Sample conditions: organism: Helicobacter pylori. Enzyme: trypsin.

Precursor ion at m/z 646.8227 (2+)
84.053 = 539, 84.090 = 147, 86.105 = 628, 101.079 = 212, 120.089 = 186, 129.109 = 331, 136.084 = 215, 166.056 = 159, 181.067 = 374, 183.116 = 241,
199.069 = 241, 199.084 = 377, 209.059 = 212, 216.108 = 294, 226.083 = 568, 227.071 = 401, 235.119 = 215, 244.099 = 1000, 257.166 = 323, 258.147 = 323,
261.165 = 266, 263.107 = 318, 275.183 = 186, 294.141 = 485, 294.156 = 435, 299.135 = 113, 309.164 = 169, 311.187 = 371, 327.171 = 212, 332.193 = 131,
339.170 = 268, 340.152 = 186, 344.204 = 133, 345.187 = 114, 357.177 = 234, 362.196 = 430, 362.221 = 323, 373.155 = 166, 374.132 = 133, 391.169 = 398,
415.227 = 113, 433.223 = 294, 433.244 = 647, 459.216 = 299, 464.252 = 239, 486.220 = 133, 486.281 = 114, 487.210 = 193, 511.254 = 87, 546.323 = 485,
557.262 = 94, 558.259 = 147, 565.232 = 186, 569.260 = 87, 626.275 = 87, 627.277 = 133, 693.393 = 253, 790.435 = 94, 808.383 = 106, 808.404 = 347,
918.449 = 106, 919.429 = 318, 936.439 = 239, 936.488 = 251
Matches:
1) ENIQDFLASQK (confidence 0.99)
Mods: none; Calculated mass: 1291.6408 Da; Precursor error: -7.7 ppm; Matched intensity: 37%; Cleavages seen: 7 of 10; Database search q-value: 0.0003
Annotated peaks:
84.053 = 539 ?, 84.090 = 147 ?, 86.105 = 628 ?, 101.079 = 212 ?, 120.089 = 186 ?, 129.109 = 331 ?, 136.084 = 215 ?, 166.056 = 159 ?, 181.067 = 374 ?, 183.116 = 241 ?,
199.069 = 241 ?, 199.084 = 377 ?, 209.059 = 212 ?, 216.108 = 294 ?, 226.083 = 568 b2-H2O+, 227.071 = 401 b2-NH3+, 235.119 = 215 ?, 244.099 = 1000 b2+, 257.166 = 323 ?, 258.147 = 323 y2-NH3+,
261.165 = 266 ?, 263.107 = 318 ?, 275.183 = 186 ?, 294.141 = 485 ?, 294.156 = 435 ?, 299.135 = 113 ?, 309.164 = 169 ?, 311.187 = 371 ?, 327.171 = 212 ?, 332.193 = 131 int(FLA),
339.170 = 268 b3-H2O+, 340.152 = 186 b3-NH3+, 344.204 = 133 y3-H2O+, 345.187 = 114 y3-NH3+, 357.177 = 234 b3+, 362.196 = 430 y3+, 362.221 = 323 ?, 373.155 = 166 ?, 374.132 = 133 ?, 391.169 = 398 ?,
415.227 = 113 y4-H2O+, 433.223 = 294 ?, 433.244 = 647 y4+, 459.216 = 299 ?, 464.252 = 239 ?, 486.220 = 133 ?, 486.281 = 114 ?, 487.210 = 193 ?, 511.254 = 87 ?, 546.323 = 485 y5+,
557.262 = 94 ?, 558.259 = 147 ?, 565.232 = 186 ?, 569.260 = 87 ?, 626.275 = 87 ?, 627.277 = 133 ?, 693.393 = 253 y6+, 790.435 = 94 y7-H2O+, 808.383 = 106 ?, 808.404 = 347 y7+,
918.449 = 106 y8-H2O+, 919.429 = 318 y8-NH3+, 936.439 = 239 ?, 936.488 = 251 y8+